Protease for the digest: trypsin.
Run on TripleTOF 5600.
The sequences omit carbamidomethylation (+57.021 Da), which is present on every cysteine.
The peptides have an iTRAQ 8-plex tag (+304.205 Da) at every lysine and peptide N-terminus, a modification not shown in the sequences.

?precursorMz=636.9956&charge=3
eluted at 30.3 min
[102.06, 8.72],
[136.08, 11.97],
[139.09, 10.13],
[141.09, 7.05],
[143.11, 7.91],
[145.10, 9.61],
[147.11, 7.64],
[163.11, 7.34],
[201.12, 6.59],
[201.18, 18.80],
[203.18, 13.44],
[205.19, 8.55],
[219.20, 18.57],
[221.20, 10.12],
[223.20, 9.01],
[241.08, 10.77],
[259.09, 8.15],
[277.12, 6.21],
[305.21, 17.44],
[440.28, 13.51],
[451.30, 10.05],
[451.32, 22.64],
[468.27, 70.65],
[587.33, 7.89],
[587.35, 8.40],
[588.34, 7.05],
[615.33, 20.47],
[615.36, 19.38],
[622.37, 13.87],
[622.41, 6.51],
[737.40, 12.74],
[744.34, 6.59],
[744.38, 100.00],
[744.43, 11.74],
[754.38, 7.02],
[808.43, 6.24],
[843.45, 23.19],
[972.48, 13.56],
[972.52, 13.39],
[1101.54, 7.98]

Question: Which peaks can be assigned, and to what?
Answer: y1 +K (451.32), y3 +GN (622.37), y4 +D (737.40), y5 +A (808.43), b1 +Y (468.27), b2 +F (615.33), b3 +E (744.38), b4 +V (843.45), b5 +E (972.48), b6 +E (1101.54), a1 (440.28), a2 (587.35), imm(Y) (136.08), whole tag (305.21)

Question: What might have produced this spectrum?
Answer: YFEVEEADGNK
Confidence: confident, 99%
Other candidates: none close

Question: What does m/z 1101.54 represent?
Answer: At m/z 1101.54 the ion is b6, which denotes the first 6 residues (YFEVEE), charge 1+.

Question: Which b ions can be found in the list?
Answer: b1, b2, b3, b4, b5 and b6.